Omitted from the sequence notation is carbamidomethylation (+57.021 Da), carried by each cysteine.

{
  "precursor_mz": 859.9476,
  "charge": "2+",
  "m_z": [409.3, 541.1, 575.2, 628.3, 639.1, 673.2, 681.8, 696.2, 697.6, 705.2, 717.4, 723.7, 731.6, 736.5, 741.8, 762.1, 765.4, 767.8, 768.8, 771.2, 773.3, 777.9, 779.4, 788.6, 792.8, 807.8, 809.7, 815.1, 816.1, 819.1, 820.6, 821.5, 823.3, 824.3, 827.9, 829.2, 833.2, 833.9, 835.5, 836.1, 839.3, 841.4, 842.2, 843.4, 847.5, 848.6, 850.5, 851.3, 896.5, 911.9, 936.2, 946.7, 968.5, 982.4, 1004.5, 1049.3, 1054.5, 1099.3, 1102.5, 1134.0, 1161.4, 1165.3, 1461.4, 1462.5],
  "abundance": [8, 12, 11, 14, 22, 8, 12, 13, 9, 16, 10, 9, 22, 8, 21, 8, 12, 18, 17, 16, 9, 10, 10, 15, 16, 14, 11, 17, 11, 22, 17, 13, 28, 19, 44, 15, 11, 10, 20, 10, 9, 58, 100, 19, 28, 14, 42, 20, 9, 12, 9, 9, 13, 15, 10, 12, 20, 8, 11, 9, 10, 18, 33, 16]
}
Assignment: EKPTVDIIAITDEM(+15.99)K
Confidence in the match: very likely
Close rivals: -
Modifications: oxidation on M14
Chemical formula: C74H127N17O27S
Mass error: -0.1 ppm
Protein: 60S ribosomal protein L13 (KP509_21G071200, A0A8T2SEB7)
Position in protein: 158-172
Precursor neutral mass: 1717.881 Da
Residues whose order the peaks leave open: E1-K2, P3-D6, A9-I10, T11-K15
Peak annotations: y5 639.1; y7 823.3; y8 936.2; y9 1049.3; y13 1461.4; b8 896.5; b7-18 765.4; precursor-18^2 850.5; y7 iso1 824.3; y13 iso1 1462.5

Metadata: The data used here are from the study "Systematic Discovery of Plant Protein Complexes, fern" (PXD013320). Species sampled: Ceratopteris richardii. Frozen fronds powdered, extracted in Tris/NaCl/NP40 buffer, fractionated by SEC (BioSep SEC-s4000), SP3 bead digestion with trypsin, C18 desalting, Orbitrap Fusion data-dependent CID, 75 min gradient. Sample conditions: run type: fraction series; material: frond extract; extract: native extract, size exclusion chromatography. The protease here was trypsin. Instrument for these spectra: Orbitrap Fusion. Fragments were measured at unit resolution, so match them within 0.5 m/z.